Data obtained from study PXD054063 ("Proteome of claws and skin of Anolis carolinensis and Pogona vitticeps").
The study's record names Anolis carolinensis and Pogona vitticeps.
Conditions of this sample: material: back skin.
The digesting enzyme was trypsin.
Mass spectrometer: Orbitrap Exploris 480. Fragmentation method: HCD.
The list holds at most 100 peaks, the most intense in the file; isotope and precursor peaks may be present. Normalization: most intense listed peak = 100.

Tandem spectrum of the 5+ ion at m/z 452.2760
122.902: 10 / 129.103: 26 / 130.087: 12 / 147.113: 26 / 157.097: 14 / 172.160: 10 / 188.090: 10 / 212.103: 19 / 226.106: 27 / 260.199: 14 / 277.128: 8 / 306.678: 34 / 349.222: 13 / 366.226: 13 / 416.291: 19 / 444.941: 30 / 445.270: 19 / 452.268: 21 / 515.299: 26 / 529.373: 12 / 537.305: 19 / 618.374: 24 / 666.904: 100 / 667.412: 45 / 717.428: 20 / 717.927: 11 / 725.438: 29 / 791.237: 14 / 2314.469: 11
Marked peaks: 147.11 [y1], 260.20 [y2], 416.29 [y4], 529.37 [y5], 618.37 [y11^2], 666.90 [y12^2], 444.94 [y12^3], 717.43 [y13^2], 157.10 [b2], 515.30 [b5], 130.09 [y1-NH3], 129.10 [a2], 212.10 [internal PN], 717.93 [y13^2 13C]
Sequence: VGTTRVPLTPNVKDHILGVIK
Confidence in the match: 90%
Modified residues: none | Monoisotopic mass: 2256.3318 Da | Mass error: +5.2 ppm | Matched intensity: 55% | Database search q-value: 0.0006 | From protein: Calcium-transporting ATPase (ATP2A1, A0ABM5GSL3) | Organism: Pogona vitticeps | Measured neutral mass: 2256.344 Da | Residues the ladder does not order: V1-G2, T3-R5, V6-L8, N11-I16, G18-V19